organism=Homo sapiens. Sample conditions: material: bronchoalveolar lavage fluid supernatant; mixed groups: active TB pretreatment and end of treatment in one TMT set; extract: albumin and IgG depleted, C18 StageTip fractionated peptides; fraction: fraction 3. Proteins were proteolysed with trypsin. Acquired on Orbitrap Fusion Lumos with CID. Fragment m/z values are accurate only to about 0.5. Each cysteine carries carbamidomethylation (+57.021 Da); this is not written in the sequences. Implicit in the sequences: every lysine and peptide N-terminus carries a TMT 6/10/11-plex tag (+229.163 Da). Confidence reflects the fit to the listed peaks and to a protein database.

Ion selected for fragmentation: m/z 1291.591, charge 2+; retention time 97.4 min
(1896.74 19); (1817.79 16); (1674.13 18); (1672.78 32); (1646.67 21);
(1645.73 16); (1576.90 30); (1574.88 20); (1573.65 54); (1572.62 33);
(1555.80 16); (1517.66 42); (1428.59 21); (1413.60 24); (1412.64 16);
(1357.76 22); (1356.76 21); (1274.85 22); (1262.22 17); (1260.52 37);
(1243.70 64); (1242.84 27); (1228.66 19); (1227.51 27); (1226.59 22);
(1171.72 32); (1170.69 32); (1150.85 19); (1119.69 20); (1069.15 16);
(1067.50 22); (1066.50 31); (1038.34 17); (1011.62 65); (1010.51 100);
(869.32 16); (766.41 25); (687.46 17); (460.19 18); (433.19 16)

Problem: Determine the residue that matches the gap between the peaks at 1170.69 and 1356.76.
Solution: Here the gap is 186.07, a match for tryptophan (W) with its residue mass of 186.08.

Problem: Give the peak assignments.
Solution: 433.19 y2+ +GK; 766.41 y5+ +GFE; 1010.51 y7+ +PF; 1170.69 y8+ +C; 1356.76 y9+ +W; 1645.73 y11+ +EC; 1119.69 y16++; 460.19 b2+ +DD; 687.46 b4+ +IN; 1066.50 b7+ +SYE; 1226.59 b8+ +C; 1412.64 b9+ +W; 1572.62 b10+ +C; 1011.62 y7+ isotope; 1067.50 b7+ isotope

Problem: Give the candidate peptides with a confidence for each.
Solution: DDINSYECWCPFGFEGK [0.99]

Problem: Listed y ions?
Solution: y2, y5, y7, y8, y9, y11 and y16.

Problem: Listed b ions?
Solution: b2, b4, b7, b8, b9 and b10.

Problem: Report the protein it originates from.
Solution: Coagulation factor IX (F9, P00740), residues 110 to 126.